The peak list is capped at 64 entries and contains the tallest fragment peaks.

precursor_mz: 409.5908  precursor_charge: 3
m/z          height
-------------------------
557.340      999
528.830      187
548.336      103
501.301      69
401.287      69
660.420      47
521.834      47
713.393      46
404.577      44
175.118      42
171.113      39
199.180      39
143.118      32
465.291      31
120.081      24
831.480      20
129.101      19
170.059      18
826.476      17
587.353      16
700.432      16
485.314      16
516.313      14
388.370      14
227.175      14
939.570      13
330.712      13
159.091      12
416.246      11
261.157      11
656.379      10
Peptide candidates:
* IGSLRLADLLR, confident, 99%
Mods: none
Chemical formula: C54H99N17O15
Theoretical neutral mass: 1225.7507 Da
Share of listed intensity explained: 79%
Observed mass: 1225.751 Da
Residues whose order the peaks leave open: L4-R5
Peak annotations: a2 = 143.118, b2 = 171.113, y1 = 175.118, LL-CO internal = 199.180, LL internal = 227.175, y3 = 401.287, y8++ = 485.314, y4 = 516.313, y9++ = 528.830, y10-H2O++ = 548.336, y10++ = 557.340, y5 = 587.353, y6 = 700.432, b8 = 826.476, b9 = 939.570

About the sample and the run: Conditions of this sample: run type: standard. Fragmented using HCD. The peptides are synthetic standards.